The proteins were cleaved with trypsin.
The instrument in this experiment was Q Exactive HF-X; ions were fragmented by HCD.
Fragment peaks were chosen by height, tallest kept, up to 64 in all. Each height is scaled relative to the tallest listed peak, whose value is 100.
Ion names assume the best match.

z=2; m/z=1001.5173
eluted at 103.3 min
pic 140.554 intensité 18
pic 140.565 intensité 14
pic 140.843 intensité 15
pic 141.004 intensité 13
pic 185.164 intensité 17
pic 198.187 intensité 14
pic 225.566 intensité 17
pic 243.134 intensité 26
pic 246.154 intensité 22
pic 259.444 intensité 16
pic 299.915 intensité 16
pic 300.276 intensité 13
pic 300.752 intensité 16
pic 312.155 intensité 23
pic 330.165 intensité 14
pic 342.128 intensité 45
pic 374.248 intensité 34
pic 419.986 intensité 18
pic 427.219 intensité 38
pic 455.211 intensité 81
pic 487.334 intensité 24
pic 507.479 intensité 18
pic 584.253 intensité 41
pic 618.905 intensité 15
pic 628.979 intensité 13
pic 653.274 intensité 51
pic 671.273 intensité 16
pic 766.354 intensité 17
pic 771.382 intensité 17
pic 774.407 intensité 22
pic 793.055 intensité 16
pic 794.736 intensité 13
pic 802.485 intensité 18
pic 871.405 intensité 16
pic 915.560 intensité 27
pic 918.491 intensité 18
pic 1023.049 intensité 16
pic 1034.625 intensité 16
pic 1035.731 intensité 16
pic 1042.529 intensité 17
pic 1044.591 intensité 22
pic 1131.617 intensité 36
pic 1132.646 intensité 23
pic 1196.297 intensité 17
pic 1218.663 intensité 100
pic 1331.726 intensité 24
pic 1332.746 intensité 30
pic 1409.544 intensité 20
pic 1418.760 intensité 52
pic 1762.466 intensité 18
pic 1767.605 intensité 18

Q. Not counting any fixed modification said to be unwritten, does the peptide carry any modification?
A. Yes, it bears cyclisation to pyroglutamate on the N-terminus.

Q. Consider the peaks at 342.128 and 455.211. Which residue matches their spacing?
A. Difference 113.083, in line with leucine or isoleucine (L/I) (residue mass 113.084).

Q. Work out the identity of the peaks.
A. y2 +AR = 246.154, y3 +K = 374.248, y4 +L = 487.334, y7 +SEV = 802.485, y8 +L = 915.560, y9 +E = 1044.591, y10 +S = 1131.617, y11 +S = 1218.663, y12 +L = 1331.726, y13 +S = 1418.760, y14^2+ +E = 774.407, b3 +[Gln->pyro-Glu]-QTE = 342.128, b4 +L = 455.211, b5 +E = 584.253, b6 +S = 671.273, b8 +LS = 871.405, b6-H2O = 653.274, b7-H2O = 766.354, a4 = 427.219, EL internal = 243.134, LES-H2O internal = 312.155, LES internal = 330.165

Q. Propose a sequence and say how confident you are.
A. [Gln->pyro-Glu]-QTELESLSSELSEVLKAR
Posterior probability: 99%
Other candidates: none close

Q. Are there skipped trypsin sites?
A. 1 in total, after K16.

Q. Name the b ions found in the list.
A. b3, b4, b5, b6 and b8.

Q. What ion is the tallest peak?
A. m/z 1218.663 is assigned as y11, that is, the last 11 residues (SSELSEVLKAR), charge 1+.